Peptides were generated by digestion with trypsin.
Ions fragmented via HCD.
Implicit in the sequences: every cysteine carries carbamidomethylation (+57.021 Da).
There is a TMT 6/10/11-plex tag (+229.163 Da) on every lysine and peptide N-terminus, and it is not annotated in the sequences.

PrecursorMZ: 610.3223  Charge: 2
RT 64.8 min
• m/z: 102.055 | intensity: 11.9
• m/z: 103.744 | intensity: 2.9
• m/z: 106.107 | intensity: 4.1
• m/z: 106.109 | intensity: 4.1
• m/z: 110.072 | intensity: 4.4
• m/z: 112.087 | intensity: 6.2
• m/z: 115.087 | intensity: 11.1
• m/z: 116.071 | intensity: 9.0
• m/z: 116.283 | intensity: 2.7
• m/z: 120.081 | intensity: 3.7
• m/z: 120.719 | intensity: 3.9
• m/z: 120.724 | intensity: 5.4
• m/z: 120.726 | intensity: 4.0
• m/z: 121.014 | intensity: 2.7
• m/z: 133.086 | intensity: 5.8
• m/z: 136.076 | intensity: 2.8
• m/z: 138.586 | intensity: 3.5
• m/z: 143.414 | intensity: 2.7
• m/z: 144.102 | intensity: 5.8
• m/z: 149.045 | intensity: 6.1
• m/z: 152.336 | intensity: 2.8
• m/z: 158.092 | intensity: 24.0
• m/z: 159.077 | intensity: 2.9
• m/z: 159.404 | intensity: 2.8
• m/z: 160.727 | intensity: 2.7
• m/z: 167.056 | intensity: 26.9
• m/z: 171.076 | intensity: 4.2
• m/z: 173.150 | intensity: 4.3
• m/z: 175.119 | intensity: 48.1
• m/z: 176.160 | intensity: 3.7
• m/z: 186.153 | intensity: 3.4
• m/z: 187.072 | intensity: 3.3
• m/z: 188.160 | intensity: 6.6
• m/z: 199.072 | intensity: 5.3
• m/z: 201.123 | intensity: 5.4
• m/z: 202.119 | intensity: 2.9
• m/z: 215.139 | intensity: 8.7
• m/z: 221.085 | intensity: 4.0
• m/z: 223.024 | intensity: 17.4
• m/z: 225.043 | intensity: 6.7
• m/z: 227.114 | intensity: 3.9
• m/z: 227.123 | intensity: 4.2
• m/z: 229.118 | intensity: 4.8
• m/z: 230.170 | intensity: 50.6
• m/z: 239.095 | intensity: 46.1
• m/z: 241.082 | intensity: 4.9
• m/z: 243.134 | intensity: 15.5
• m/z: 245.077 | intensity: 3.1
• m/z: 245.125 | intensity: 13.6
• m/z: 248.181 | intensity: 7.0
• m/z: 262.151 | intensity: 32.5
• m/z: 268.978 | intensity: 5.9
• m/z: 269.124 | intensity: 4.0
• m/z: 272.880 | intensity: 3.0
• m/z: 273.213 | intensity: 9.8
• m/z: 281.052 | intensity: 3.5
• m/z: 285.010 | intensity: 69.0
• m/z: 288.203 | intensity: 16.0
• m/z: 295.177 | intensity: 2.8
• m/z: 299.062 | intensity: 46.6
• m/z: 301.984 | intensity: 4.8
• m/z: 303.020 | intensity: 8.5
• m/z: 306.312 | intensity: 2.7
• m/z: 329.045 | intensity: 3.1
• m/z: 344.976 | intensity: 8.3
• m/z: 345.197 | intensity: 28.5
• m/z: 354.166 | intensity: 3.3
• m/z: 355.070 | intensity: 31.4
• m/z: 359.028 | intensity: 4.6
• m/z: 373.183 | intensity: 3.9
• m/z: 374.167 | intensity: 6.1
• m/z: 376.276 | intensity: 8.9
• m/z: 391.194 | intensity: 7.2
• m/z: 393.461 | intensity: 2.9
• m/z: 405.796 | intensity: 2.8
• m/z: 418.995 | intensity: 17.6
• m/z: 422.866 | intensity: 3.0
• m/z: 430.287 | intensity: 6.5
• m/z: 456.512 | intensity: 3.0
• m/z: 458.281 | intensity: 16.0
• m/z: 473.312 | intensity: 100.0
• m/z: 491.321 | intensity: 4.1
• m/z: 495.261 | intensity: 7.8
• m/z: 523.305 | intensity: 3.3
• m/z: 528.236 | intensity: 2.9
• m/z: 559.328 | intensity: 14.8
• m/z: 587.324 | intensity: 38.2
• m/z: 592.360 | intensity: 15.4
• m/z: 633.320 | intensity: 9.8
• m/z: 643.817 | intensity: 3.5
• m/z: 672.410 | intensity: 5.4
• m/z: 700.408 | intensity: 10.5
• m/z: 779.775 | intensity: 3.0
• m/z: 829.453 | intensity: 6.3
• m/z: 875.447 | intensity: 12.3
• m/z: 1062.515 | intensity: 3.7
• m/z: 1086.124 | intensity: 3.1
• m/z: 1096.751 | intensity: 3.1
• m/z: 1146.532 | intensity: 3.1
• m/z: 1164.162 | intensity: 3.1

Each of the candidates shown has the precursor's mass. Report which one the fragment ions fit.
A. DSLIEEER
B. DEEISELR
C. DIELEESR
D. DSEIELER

C; DIELEESR. Series b and y, matched ions: 3 for A, 4 for B, 10 for C and 3 for D.

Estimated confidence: very high, 99%
Annotated peaks:
230.170 tag ion
175.119 y1
587.324 b3
262.151 y2
345.197 b1
158.092 y1-17
458.281 b2
559.328 a3
245.125 y2-17
875.447 y7
102.055 E immonium
700.408 b4
633.320 y5
391.194 y3
430.287 a2
829.453 b5
112.087 R-17 immonium
374.167 y3-17
672.410 a4
373.183 y3-18